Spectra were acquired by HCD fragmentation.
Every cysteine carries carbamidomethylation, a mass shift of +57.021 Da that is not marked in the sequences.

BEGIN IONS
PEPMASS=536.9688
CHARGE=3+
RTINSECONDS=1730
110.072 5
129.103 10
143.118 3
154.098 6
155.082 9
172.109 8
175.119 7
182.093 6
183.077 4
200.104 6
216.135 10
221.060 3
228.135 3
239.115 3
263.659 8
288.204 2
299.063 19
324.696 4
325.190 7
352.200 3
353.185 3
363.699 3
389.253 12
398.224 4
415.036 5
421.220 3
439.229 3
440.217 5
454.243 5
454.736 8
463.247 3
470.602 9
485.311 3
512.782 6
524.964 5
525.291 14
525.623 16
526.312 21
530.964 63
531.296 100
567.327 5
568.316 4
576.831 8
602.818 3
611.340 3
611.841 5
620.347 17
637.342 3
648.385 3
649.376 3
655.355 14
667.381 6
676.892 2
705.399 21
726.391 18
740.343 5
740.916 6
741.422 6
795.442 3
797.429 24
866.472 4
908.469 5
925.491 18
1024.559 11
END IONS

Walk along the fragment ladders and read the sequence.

The uncharged mass of the precursor at m/z 536.9688 (3+) is 1607.885 Da.

Beginning at water plus a proton (19.018), read the y ions from the C-terminus:
y1 175.119: +156.101 = R
y2 288.204: +113.085 = L/I
y3 389.253: +101.049 = T
y4 526.312: +137.059 = H
y5 655.355: +129.043 = E
y6 726.391: +71.036 = A
y7 797.429: +71.038 = A
y8 925.491: +128.062 = Q
y9 1024.559: +99.068 = V
From the last y ion to the whole peptide (MH+): 584.33 = residues left unassigned

These steps get as far as <584.33>VQAAEHTLR, leaving the gaps open. I and L are not distinguished.

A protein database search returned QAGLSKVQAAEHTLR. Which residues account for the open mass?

QAGLSK accounts for the 584.33 gap (calc. 584.328).
The whole peptide comes to 1607.874 Da, against 1607.885 measured.

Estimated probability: 99%
Ion assignments:
- p-17^3, 531.296
- p-18^3, 530.964
- y7, 797.429
- y13^2, 705.399
- y4, 526.312
- y6, 726.391
- y8, 925.491
- y11^2, 620.347
- y5, 655.355
- y3, 389.253
- y9, 1024.559
- SK internal, 216.135
- y13^3, 470.602
- y4^2, 263.659
- y8-17^2, 454.736
- a2, 172.109
- y10^2, 576.831
- y1, 175.119
- b7-17, 667.381
- y14^2 iso1, 741.422
- y14^2, 740.916
- b2-18, 182.093
- y9^2, 512.782
- b2, 200.104
- y8-17, 908.469
- b6-18, 567.327
- b5-17, 440.217
- H immonium, 110.072
- y8-18^2, 454.243
- b6-17, 568.316
- b2-17, 183.077
- b8-17^2, 398.224
- b9-17, 866.472
- b4-18, 352.200
- y6^2, 363.699
- b5-18, 439.229
- b3-18, 239.115
- b8-17, 795.442
- y8^2, 463.247
- b4-17, 353.185
- VQ internal, 228.135
- y5-18, 637.342
- y11-18^2, 611.340
- y12^2, 676.892
- y2, 288.204